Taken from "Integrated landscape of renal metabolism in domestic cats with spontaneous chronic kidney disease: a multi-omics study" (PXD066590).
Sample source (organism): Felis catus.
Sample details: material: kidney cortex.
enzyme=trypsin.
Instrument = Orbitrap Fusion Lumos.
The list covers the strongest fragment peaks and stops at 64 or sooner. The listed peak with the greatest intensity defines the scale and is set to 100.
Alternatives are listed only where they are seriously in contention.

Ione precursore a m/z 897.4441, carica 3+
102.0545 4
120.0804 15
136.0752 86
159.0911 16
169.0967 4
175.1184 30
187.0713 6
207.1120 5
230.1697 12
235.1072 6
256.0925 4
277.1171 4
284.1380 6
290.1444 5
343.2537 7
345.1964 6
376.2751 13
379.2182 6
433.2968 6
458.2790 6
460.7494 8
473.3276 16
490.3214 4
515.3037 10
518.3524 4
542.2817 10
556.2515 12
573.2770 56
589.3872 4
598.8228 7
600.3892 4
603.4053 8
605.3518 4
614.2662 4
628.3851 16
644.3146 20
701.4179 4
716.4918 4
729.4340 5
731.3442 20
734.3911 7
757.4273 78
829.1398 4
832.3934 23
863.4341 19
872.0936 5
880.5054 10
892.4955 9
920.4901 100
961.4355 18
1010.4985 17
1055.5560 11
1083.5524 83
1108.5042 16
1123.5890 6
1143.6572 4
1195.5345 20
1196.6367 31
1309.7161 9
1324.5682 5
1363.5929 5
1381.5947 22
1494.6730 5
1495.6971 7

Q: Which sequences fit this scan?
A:
#1 (tmt)-DLGLEYYILGESFETSAPWDR	99%

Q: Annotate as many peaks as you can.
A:
imm(E)	102.0545
imm(F)	120.0804
imm(Y)	136.0752
imm(W)	159.0911
internal AP	169.0967
y1	175.1184
internal GE	187.0713
internal SF-28	207.1120
cleaved tag	230.1697
internal SF	235.1072
internal FE	277.1171
internal PW	284.1380
y2	290.1444
b1	345.1964
b2	458.2790
b3	515.3037
y4-17	556.2515
y4	573.2770
a4	600.3892
b4	628.3851
y5	644.3146
a5	729.4340
y6	731.3442
b5	757.4273
y7	832.3934
a6	892.4955
b6	920.4901
y8	961.4355
a7	1055.5560
b7	1083.5524
y9	1108.5042
y10	1195.5345
b8	1196.6367
b9	1309.7161
y11	1324.5682
y12-18	1363.5929
y12	1381.5947
y13	1494.6730

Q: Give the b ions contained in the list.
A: b1, b2, b3, b4, b5, b6, b7, b8 and b9.

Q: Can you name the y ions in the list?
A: y1, y2, y4, y5, y6, y7, y8, y9, y10, y11, y12 and y13.

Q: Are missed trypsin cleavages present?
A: Zero missed sites.

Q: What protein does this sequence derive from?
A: Alkylglycerone-phosphate synthase (AGPS, A0ABI7ZJ06), residues 573 to 593.